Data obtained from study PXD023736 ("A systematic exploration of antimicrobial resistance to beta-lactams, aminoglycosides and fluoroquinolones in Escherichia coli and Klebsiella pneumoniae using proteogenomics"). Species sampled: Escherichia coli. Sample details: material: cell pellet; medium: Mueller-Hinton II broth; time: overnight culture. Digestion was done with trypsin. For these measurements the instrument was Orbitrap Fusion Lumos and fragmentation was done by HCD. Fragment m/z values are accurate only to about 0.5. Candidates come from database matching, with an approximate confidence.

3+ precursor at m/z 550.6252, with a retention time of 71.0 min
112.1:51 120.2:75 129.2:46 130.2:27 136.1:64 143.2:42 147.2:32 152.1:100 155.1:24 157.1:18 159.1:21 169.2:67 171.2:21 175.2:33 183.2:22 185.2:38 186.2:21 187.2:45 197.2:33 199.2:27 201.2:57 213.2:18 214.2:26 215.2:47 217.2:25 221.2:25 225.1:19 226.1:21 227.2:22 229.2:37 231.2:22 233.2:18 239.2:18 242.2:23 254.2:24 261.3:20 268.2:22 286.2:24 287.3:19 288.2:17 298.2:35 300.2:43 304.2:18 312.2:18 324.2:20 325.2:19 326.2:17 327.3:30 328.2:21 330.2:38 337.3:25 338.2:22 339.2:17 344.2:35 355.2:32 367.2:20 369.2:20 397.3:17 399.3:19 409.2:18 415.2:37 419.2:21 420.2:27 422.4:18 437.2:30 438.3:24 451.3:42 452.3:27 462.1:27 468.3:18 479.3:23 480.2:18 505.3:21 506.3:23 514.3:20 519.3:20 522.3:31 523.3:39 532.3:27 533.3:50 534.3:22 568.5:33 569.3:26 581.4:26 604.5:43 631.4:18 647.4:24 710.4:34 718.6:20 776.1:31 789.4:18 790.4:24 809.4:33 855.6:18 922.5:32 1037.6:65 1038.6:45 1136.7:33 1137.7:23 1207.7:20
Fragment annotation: y1 +K at 147.2, y4 +RFM at 581.4, y5 +E at 710.4, y6 +V at 809.4, y7 +L at 922.5, y8 +D at 1037.6, y8 2+ at 519.3, y9 +V at 1136.7, y10 +A at 1207.7, y10 2+ at 604.5, y12 2+ +DL at 718.6, y13 2+ +D at 776.1, b2 +VD at 215.2, b3 +D at 330.2, b5 +LA at 514.3, y1-H2O at 129.2, b3-H2O at 312.2, a2 at 187.2, y7 2+ or b9-H2O 2+ at 462.1, imm(F) at 120.2, y8 M+1 at 1038.6, y9 M+1 at 1137.7
Interpretation: VDDLAVDLVERFMK
Posterior probability: 99%
Modifications: none
Formula: C73H120N18O23S
Theoretical neutral mass: 1648.8494 Da
Mass error: +2.6 ppm
Matched intensity: 26%
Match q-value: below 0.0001
Source protein: Formate acetyltransferase 1 (pflB, P09373)
Residues: 574-587
Neutral mass: 1648.854 Da